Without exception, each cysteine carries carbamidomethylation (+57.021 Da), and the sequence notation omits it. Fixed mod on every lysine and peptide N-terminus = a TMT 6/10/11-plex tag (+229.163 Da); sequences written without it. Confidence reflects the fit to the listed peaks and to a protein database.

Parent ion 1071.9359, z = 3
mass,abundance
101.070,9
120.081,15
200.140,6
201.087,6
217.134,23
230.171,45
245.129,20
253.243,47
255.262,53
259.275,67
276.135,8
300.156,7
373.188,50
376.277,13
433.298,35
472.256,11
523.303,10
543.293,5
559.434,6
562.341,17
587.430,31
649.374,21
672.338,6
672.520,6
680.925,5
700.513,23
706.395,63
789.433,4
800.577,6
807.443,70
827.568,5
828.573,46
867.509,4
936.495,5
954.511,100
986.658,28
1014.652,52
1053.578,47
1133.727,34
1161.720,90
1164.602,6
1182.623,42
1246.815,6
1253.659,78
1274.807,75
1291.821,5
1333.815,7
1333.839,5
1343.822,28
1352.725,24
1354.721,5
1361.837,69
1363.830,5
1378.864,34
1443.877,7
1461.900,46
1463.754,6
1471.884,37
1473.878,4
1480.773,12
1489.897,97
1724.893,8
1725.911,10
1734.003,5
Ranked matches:
- KIQWFLSQPFQVAEVFTGSEGK	0.99
Elemental formula: C143[13C]12H236N31[15N]3O39 | Explained intensity: 83% | Order not fixed by the main ion series: P9-F10
Fragment assignments:
  954.511 y7
  1489.897 b8
  1161.720 b5
  1253.659 y10
  1274.807 b6
  807.443 y6
  1361.837 b7
  706.395 y5
  1014.652 b4
  373.188 QPF internal
  1053.578 y8
  828.573 b3
  1461.900 a8
  230.171 whole tag
  1182.623 y9
  1471.884 b8-H2O
  433.298 y2
  1133.727 a5
  587.430 b1
  986.658 a4
  1343.822 b7-H2O
  1352.725 y11
  217.134 PF-CO internal
  700.513 b2
  649.374 y4
  245.129 PF internal
  562.341 y3
  120.081 immonium F
  376.277 y1
  472.256 PFQV internal
  101.070 immonium Q
  276.135 FQ internal
  300.156 VAE internal
  672.520 a2
  1463.754 y12-NH3
  1246.815 a6
  559.434 a1
  201.087 AE internal
  672.338 PFQVAE internal
  800.577 a3
  1164.602 y9-H2O
  543.293 PFQVA internal
  1333.839 a7
  1734.003 b10
  936.495 y7-H2O
  867.509 b10^2
  789.433 y6-H2O

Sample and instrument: This one is from Mytilus galloprovincialis. Sample details: run type: fraction series; material: gills; mixed conditions: control, solvent control (acetone) and TDCPP 10 µg/L at 7 and 28 days; extract: high pH reversed-phase peptide fraction; fraction: fraction 8. Digestion enzyme: trypsin. Instrument: LTQ Orbitrap Elite.